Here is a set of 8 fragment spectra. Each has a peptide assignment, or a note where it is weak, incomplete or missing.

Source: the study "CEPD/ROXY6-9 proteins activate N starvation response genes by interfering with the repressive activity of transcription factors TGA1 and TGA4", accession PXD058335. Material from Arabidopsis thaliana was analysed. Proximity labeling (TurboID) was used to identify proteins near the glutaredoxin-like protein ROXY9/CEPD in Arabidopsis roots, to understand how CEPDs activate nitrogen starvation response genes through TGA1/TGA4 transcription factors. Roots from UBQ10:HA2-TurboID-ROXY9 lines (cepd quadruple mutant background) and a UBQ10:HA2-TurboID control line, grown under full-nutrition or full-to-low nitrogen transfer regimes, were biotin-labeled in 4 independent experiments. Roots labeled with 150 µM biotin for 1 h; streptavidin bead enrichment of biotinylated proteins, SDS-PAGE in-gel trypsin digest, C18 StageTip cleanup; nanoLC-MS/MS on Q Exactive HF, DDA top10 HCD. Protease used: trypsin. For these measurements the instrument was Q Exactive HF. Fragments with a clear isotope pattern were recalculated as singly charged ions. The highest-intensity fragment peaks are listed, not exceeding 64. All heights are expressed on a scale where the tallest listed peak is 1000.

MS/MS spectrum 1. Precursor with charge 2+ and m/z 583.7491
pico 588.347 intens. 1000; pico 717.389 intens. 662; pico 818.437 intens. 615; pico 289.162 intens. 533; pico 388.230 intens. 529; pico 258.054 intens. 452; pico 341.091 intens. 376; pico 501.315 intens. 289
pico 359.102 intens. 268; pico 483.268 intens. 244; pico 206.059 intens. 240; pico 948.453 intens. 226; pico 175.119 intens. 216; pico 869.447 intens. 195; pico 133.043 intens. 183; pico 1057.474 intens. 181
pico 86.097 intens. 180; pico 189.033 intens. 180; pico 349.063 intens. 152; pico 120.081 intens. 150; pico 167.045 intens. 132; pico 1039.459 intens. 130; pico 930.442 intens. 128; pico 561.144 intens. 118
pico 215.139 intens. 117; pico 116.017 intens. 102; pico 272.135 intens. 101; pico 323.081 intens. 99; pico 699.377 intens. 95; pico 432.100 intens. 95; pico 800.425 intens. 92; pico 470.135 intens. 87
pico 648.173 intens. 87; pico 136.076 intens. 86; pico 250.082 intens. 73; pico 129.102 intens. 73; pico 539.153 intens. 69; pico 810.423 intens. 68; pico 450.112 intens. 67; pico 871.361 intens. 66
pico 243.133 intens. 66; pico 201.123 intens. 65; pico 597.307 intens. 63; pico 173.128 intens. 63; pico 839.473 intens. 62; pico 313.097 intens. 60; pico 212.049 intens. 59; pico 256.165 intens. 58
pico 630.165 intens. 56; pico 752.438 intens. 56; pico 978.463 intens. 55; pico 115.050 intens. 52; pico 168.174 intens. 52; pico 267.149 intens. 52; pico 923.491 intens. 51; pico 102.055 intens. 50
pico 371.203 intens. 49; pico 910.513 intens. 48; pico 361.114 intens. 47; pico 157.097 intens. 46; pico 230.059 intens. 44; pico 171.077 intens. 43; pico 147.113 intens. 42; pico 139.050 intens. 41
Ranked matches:
1) (+27.99)-C(+57.02)C(+57.02)TESLVNR (prob. 90%)
Residues the ladder does not order: none
Identified fragments: 175.119 [y1], 289.162 [y2], 388.230 [y3], 501.315 [y4], 588.347 [y5], 717.389 [y6], 818.437 [y7], 978.463 [y8], 189.033 [b1], 349.063 [b2], 450.112 [b3], 272.135 [y2-NH3], 371.203 [y3-NH3], 699.377 [y6-H2O], 800.425 [y7-H2O], 432.100 [b3-H2O], 561.144 [b4-H2O], 648.173 [b5-H2O], 173.128 [SL-CO internal], 201.123 [SL internal], 86.097 [immonium L/I], 102.055 [immonium E], 133.043 [immonium C(cam)]

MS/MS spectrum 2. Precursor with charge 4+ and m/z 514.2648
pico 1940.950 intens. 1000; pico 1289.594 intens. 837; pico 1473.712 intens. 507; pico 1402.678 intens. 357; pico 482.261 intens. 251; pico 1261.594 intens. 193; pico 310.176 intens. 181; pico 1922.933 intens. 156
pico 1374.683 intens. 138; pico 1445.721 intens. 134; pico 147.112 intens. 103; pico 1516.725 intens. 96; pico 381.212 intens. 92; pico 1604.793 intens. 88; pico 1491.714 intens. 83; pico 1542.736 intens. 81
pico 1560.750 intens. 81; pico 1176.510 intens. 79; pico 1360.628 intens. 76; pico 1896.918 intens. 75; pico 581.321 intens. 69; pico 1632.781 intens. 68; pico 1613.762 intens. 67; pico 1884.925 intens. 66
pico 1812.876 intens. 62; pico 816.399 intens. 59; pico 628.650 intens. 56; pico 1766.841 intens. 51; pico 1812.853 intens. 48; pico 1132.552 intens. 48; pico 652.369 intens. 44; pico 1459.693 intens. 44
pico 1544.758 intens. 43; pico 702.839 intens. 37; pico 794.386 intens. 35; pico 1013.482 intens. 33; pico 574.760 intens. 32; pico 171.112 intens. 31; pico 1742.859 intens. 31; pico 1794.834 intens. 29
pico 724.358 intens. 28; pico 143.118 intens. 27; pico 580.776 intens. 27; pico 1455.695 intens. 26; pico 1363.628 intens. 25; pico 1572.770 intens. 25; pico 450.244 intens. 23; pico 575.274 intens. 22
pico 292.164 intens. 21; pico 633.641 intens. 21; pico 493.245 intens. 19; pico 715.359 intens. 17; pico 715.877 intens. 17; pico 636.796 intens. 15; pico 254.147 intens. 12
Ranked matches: not identified

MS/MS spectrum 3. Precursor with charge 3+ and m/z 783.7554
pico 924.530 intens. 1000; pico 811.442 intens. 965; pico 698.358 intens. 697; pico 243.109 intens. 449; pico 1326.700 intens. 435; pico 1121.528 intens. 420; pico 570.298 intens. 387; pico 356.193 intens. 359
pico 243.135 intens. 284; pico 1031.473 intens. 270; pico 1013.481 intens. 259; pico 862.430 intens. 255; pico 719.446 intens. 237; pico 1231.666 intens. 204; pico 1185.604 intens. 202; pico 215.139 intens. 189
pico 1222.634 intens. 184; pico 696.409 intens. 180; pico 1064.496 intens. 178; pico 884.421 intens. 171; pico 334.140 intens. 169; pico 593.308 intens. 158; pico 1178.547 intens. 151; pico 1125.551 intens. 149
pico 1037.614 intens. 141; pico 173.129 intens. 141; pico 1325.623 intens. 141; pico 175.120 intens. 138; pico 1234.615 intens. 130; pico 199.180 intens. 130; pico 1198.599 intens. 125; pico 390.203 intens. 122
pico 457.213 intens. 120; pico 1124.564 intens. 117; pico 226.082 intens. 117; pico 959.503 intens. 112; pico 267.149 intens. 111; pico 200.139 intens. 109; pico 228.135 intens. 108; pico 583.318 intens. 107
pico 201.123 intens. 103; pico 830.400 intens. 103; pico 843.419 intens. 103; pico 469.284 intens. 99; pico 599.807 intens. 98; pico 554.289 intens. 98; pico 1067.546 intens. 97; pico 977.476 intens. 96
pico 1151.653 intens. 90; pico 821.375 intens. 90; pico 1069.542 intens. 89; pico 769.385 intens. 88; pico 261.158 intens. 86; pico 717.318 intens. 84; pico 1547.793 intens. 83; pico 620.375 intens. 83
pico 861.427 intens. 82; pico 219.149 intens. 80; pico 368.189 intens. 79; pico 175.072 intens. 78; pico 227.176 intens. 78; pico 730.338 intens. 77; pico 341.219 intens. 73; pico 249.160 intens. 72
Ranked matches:
1) NQILNLTTDNANILLQID(-18.01)NAR (prob. 85%)
Residues the ladder does not order: N1-Q2, T7-A11, D18-A20
Identified fragments: 175.120 [y1], 457.213 [y4], 570.298 [y5], 698.358 [y6], 811.442 [y7], 924.530 [y8], 1037.614 [y9], 1151.653 [y10], 243.109 [b2], 356.193 [b3], 469.284 [b4], 583.318 [b5], 696.409 [b6], 1198.599 [b11], 226.082 [b2-NH3], 199.180 [IL-CO internal], 200.139 [LN-CO internal], 215.139 [LT internal], 227.176 [IL internal], 228.135 [LN internal], 341.219 [ILN internal]

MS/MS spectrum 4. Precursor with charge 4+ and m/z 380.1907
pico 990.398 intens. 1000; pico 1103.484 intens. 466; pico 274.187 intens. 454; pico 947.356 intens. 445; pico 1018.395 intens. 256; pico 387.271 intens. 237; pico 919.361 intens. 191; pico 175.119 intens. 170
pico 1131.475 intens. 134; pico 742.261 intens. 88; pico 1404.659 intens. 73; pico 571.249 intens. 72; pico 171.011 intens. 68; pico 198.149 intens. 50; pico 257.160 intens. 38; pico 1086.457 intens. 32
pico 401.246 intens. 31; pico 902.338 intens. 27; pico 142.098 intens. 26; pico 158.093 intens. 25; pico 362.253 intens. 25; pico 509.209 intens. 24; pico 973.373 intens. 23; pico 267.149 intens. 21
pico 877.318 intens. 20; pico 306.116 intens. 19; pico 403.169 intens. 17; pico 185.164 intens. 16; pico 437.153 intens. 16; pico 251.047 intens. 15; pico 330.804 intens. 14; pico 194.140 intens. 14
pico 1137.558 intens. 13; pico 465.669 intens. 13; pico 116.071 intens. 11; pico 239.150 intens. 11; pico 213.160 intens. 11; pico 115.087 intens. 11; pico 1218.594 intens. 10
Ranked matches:
1) LGEYGFQNALIVR + a calcium ion in place of two protons (+37.947 Da) (site open) (prob. 90%)
Identified fragments: 175.119 [y1], 274.187 [y2], 387.271 [y3], 194.140 [y3++], 1404.659 [y12], 947.356 [b8], 1018.395 [b9], 1131.475 [b10], 158.093 [y1-NH3], 257.160 [y2-NH3], 919.361 [a8], 990.398 [a9], 1103.484 [a10], 185.164 [IV-CO internal], 213.160 [IV internal]

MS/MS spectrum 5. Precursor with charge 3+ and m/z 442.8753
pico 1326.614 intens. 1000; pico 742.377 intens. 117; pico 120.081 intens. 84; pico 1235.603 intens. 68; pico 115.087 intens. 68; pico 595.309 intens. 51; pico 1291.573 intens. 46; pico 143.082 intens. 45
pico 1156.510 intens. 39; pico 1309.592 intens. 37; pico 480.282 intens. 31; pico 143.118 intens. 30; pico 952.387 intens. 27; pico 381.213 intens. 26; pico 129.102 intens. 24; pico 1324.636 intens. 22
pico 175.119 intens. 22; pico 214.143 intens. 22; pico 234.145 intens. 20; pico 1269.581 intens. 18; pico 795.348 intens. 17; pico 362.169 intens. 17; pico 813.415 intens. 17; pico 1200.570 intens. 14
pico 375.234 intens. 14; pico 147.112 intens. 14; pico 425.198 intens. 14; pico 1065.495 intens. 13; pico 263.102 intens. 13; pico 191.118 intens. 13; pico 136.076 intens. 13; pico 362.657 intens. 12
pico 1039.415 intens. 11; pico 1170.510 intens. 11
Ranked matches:
1) GLC(+57.02)AIAQAESLR, carrying a calcium ion in place of two protons (+37.947 Da) at an undetermined site (prob. 40%)
2) SSSNGSARSMGASK (prob. 20%)
The fragments do not clearly separate these candidates.
Identified fragments, taking the likeliest candidate: 175.119 [y1], 375.234 [y3], 1156.510 [y10], 1269.581 [y11], 952.387 [b9], 1039.415 [b10], 263.102 [y4-NH3++], 143.118 [a2], 1326.614 [p]

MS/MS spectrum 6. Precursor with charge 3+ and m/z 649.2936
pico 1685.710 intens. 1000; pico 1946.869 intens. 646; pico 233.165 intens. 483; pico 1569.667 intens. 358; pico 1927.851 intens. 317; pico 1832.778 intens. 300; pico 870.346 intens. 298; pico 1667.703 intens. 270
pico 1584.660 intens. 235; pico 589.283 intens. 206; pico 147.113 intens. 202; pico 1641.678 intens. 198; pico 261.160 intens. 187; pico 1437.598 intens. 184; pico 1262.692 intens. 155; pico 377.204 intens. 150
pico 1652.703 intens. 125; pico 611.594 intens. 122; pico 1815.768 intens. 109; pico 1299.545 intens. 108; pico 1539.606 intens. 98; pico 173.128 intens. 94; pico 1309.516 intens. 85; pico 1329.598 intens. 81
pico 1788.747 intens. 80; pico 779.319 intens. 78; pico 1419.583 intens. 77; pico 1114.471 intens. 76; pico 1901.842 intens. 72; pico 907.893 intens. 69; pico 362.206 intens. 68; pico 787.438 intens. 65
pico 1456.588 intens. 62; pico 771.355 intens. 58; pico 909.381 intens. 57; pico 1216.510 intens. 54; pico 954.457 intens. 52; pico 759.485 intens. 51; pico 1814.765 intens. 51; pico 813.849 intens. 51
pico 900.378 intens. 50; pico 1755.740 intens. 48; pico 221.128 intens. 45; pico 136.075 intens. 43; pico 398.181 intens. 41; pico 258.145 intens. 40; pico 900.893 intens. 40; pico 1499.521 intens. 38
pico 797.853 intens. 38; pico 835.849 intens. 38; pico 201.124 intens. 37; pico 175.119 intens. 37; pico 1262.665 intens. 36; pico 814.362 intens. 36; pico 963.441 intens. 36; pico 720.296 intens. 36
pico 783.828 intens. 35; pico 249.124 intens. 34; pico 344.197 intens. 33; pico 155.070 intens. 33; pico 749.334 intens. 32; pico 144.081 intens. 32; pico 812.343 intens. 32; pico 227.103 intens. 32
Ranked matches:
1) LFTFHADIC(+57.02)TLPDTEK with a calcium ion in place of two protons (+37.947 Da) (unlocalised) (prob. 90%)
Identified fragments: 147.113 [y1], 377.204 [y3], 589.283 [y5], 963.441 [y8], 1437.598 [y12], 1584.660 [y13], 1685.710 [y14], 1832.778 [y15], 611.594 [y15+++], 261.160 [b2], 362.206 [b3], 870.346 [b7], 1569.667 [b13], 835.849 [b14++], 900.378 [b15++], 258.145 [y2-H2O], 1419.583 [y12-H2O], 783.828 [y13-H2O++], 1667.703 [y14-H2O], 1814.765 [y15-H2O], 1815.768 [y15-NH3], 907.893 [y15-H2O++], 344.197 [b3-H2O], 1652.703 [b14-H2O], 233.165 [a2], 221.128 [FT-CO internal], 249.124 [FT internal]

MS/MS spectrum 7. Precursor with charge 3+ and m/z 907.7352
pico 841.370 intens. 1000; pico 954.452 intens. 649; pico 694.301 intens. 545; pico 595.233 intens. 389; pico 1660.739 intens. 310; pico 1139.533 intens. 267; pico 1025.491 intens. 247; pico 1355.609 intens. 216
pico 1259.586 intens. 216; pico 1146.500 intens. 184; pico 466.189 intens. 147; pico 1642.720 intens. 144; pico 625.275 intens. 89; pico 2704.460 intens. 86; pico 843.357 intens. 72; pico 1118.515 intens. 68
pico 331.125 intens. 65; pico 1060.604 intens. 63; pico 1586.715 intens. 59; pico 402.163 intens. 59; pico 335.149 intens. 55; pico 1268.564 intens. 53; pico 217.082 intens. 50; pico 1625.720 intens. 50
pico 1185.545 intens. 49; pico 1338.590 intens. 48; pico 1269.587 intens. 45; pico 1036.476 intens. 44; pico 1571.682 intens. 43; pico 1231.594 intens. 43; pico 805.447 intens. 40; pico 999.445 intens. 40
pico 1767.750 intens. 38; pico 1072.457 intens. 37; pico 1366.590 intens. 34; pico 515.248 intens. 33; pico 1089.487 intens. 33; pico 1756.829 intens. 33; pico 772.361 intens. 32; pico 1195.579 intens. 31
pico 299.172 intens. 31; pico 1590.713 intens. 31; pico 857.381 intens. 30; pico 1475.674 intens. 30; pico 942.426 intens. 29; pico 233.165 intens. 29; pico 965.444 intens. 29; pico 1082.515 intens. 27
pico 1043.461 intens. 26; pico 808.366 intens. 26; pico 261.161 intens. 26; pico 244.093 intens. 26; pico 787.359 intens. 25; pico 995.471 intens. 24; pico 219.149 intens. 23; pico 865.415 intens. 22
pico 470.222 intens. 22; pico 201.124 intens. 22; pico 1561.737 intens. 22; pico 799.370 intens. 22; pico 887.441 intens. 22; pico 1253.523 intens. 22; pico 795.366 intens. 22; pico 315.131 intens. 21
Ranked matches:
1) GC(+57.02)TM(+31.99)LHPGYGFLSENALFVEMC(+57.02)R (prob. 85%)
Residues the ladder does not order: G1-H6, P7-L12, V19-E20, C22-R23
Identified fragments: 335.149 [y2], 466.189 [y3], 694.301 [y5], 841.370 [y6], 954.452 [y7], 1025.491 [y8], 1139.533 [y9], 1268.564 [y10], 1355.609 [y11], 995.471 [y17++], 1366.590 [b12], 1767.750 [b16], 1338.590 [y11-NH3], 201.124 [LS internal], 217.082 [SE internal], 233.165 [FL-CO internal], 244.093 [EN internal], 261.161 [FL internal], 299.172 [NAL internal], 315.131 [ENA internal], 331.125 [SEN internal], 402.163 [SENA internal]

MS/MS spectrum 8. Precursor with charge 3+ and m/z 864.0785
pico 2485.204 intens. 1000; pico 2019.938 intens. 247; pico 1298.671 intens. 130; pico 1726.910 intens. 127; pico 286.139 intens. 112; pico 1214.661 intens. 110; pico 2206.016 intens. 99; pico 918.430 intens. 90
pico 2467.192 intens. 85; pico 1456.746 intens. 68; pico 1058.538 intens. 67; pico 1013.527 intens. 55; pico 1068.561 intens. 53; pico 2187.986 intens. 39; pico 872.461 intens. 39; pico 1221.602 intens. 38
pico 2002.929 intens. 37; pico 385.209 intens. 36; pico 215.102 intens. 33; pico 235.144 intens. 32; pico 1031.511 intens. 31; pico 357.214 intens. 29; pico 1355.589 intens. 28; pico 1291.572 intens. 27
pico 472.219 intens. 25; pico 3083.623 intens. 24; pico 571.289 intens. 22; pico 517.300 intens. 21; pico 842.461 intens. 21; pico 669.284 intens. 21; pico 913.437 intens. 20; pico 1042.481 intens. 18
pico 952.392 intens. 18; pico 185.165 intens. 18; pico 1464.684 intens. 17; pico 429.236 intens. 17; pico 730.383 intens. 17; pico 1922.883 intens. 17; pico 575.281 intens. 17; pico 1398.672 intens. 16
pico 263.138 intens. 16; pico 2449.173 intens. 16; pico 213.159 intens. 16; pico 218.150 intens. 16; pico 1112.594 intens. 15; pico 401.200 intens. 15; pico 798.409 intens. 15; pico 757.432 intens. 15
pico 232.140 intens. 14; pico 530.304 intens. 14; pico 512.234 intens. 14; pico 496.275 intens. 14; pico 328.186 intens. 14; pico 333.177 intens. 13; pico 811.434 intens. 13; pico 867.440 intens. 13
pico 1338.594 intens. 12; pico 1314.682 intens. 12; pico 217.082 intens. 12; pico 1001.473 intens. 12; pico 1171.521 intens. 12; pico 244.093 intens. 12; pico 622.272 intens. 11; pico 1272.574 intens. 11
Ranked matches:
1) VDAVWPGW(+15.99)GHASENPELPDALDAK (prob. 20%)
2) VDAVWPGWGH(+15.99)ASENPELPDALDAK (prob. 10%)
3) VDAVWP(+15.99)GWGHASENPELPDALDAK (prob. 5%)
Positional isomers that this scan does not fully resolve.
Identified fragments, taking the likeliest candidate: 218.150 [y2], 333.177 [y3], 517.300 [y5], 842.461 [y8], 1068.561 [y10], 1398.672 [y13], 1922.883 [y18], 2019.938 [y19], 2206.016 [y20], 215.102 [b2], 286.139 [b3], 385.209 [b4], 571.289 [b5], 429.236 [y4-NH3], 2002.929 [y19-NH3], 1001.473 [y19-H2O++], 2187.986 [y20-H2O], 357.214 [a4], 472.219 [DAVW internal], 512.234 [PDALD internal], 622.272 [PGW(+15.99)GHA internal]